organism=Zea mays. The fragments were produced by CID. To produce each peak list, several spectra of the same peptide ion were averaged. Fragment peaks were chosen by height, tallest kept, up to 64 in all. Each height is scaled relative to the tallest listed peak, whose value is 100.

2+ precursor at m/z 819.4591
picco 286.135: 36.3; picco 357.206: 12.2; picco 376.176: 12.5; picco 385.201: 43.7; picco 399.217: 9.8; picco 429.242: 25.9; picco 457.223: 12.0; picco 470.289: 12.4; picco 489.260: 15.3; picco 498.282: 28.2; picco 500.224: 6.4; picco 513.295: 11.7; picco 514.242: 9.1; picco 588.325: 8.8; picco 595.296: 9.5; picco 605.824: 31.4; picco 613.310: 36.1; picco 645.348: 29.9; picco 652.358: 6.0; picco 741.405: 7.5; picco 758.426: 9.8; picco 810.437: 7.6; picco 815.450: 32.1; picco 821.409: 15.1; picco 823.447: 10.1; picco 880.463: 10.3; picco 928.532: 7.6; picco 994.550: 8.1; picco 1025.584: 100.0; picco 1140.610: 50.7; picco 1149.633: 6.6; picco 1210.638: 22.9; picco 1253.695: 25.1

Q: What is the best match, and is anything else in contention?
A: GVEVLDPLGLGVIDNK - 0.99

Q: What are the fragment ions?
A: b(3) (286.14), a(4) (357.21), y(3) (376.18), b(4) (385.20), y(8)-H2O++ (399.22), int. EVLD (457.22), a(5) (470.29), y(4) (489.26), b(5) (498.28), y(10)++ (513.30), y(5) (588.33), b(6)-H2O (595.30), b(6) (613.31), y(6) (645.35), y(14)++ (741.41), y(7) (758.43), p-H2O++ (810.44), y(8) (815.45), b(8) (823.45), b(9) (880.46), y(9) (928.53), y(10) (1025.58), y(11) (1140.61), b(12) (1149.63), y(12) (1253.70)

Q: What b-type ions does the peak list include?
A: b3, b4, b5, b6, b8, b9 and b12.

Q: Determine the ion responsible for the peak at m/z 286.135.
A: At m/z 286.135: b(3), corresponding to the first 3 residues (GVE), charge 1+.